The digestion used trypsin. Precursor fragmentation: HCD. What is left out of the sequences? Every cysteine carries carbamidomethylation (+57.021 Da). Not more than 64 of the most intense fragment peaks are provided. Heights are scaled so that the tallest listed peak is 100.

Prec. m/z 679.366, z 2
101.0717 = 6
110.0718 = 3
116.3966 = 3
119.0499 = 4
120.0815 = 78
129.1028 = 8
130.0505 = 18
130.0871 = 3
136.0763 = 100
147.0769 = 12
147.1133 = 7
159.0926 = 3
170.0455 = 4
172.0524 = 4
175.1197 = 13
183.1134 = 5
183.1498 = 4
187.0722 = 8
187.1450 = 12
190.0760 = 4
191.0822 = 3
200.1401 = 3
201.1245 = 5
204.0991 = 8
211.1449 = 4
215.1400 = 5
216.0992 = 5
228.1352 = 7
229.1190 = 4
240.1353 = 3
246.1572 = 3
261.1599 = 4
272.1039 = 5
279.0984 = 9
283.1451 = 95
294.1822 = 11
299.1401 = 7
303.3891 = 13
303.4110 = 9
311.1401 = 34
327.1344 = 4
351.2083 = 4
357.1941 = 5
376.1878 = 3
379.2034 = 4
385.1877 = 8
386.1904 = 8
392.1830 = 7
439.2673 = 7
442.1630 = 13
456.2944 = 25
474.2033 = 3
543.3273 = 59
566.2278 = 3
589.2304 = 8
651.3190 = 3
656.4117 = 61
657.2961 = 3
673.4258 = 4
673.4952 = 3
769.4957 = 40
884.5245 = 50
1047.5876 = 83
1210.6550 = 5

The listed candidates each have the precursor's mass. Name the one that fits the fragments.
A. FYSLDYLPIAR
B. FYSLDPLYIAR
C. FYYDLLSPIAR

C

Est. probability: 99%
Annotation:
- immonium F, 120.0815
- immonium Y, 136.0763
- y1, 175.1197
- internal-LS-18, 183.1134
- internal-PI-28, 183.1498
- internal-LS, 201.1245
- internal-PI, 211.1449
- internal-DL, 229.1190
- y2, 246.1572
- internal-YD, 279.0984
- a2, 283.1451
- internal-YY-28, 299.1401
- b2, 311.1401
- internal-YY, 327.1344
- internal-YDL, 392.1830
- y4-17, 439.2673
- internal-YYD, 442.1630
- y4, 456.2944
- b3, 474.2033
- y5, 543.3273
- b4, 589.2304
- y6, 656.4117
- y7, 769.4957
- y8, 884.5245
- y9, 1047.5876
- y10, 1210.6550